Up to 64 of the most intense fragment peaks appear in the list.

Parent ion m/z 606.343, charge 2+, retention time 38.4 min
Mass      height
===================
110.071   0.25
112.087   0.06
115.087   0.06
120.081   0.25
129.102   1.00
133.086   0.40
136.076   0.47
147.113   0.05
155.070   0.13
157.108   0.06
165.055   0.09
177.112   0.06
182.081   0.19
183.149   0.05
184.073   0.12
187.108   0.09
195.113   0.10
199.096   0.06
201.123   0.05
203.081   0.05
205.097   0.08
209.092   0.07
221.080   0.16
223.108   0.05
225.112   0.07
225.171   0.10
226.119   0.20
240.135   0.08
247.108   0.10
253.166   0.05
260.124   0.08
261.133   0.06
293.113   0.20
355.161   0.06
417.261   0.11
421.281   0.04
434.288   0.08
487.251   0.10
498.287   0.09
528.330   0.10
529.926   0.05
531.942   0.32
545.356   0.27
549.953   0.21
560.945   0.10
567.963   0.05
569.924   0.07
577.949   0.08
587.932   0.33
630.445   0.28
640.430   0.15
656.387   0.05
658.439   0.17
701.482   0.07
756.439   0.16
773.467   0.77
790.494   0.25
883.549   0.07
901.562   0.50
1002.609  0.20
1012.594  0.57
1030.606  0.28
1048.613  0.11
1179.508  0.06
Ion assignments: y1 182.081, b3 417.261, b4 545.356, b5 658.439, b6 773.467, b7 901.562, b8 1030.606, y2-H2O 293.113, b2-NH3 253.166, b4-NH3 528.330, b5-H2O 640.430, b6-NH3 756.439, b7-H2O 883.549, b8-H2O 1012.594, a5 630.445, a8 1002.609, immonium R-NH3 112.087, immonium F 120.081, immonium Y 136.076
Matches:
1) RLFKIDKEY (secure)
Chemical formula: C57H90N14O15 | Calculated mass: 1210.6710 Da | Intensity explained: 45% | Backbone bonds with an ion: 6 of 8 | Observed mass: 1210.671 Da

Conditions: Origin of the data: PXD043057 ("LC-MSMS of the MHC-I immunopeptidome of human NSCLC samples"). Biological source: Homo sapiens. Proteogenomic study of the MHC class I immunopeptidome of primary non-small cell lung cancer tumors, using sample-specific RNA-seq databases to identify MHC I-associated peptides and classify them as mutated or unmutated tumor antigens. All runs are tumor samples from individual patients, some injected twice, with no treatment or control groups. Recorded for this sample: material: lung tumor tissue; clinical group: non-small cell lung carcinoma; extract: MHC class I immunoprecipitation (W6/32), eluted peptides. The peptides were not produced by a protease digestion step. The instrument used was orbitrap.